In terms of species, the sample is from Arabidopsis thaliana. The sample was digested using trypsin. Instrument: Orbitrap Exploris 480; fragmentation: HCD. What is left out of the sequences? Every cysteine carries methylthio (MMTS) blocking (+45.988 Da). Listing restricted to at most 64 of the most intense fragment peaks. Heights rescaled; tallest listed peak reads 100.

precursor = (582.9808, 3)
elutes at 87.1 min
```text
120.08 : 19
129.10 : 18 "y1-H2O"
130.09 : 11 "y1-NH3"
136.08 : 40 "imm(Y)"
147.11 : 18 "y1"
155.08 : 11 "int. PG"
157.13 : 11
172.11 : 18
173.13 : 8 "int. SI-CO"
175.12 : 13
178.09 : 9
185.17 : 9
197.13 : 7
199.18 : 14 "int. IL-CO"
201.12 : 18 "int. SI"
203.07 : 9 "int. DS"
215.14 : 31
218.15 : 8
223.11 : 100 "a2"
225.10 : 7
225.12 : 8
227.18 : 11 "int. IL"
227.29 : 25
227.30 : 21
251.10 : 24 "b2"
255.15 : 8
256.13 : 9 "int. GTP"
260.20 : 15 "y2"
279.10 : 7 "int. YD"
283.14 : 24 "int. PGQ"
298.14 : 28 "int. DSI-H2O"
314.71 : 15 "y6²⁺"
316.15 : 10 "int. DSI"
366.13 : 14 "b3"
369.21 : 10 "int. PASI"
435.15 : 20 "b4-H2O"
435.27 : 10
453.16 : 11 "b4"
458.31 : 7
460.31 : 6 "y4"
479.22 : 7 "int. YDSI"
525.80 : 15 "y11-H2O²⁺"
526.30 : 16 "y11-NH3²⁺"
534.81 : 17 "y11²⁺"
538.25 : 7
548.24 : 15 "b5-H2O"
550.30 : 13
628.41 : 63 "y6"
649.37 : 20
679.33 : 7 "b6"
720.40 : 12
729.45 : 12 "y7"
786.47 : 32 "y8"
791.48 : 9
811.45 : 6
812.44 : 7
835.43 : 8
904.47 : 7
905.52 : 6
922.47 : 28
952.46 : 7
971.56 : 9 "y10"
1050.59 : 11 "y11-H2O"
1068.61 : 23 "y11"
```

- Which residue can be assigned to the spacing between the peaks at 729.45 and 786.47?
  A residue mass of 57.02, that of glycine (G), matches the observed gap of 57.02.

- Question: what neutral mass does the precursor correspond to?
  Neutral mass: 1745.921 Da; formula: (m/z − 1.00728) × 3.

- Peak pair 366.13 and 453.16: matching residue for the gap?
  gap=87.03; residue=serine (S); residue mass=87.03

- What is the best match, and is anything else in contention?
  1. SYDSILPGQGTPASILK 99%

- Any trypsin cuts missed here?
  The peptide contains none.

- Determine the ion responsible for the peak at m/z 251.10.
  The signal at m/z 251.10 corresponds to b2, namely the first 2 residues (SY), charge 1+.